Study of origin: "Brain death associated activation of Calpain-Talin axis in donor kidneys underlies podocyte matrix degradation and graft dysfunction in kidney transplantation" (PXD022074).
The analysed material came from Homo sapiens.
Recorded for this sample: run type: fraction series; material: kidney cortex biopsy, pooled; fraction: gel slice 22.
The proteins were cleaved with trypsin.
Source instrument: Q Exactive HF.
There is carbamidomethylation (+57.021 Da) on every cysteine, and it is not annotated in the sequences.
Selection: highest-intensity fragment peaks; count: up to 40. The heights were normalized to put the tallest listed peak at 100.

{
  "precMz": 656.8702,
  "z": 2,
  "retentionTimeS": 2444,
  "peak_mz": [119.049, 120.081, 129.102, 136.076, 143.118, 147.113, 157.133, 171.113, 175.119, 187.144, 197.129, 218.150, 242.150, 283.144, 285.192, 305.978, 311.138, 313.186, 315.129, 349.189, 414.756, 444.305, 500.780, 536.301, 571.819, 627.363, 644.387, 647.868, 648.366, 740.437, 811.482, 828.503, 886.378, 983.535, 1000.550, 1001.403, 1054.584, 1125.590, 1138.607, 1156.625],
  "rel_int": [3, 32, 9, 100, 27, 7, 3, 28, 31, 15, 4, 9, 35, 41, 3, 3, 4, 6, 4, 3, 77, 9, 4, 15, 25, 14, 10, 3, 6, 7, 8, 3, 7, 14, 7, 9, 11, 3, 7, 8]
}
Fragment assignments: 175.119 y_1+, 444.305 y_3+, 644.387 y_5+, 828.503 y_7+, 414.756 y_7++, 1000.550 y_9+, 500.780 y_9++, 536.301 y_10++, 571.819 y_11++, 171.113 b_2+, 242.150 b_3+, 313.186 b_4+, 1138.607 b_12+, 627.363 y_5-NH3+, 740.437 y_6-NH3+, 811.482 y_7-NH3+, 983.535 y_9-NH3+, 1125.590 y_11-NH3+, 143.118 a_2+, 285.192 a_4+, 647.868 prec-H2O++, 648.366 prec-NH3++, 315.129 AAGD internal
Shortlist:
1) GLAAGDAIAEIRR: 99%
Monoisotopic mass: 1311.7259 Da
Explained intensity: 56%
Protein match: Dual specificity protein phosphatase 23 (DUSP23, Q9BVJ7)
Organism: Homo sapiens
Precursor neutral mass: 1311.726 Da
Stretches of unproven order: G1-L2, G5-D6, A7-I8, A9-E10, I11-R12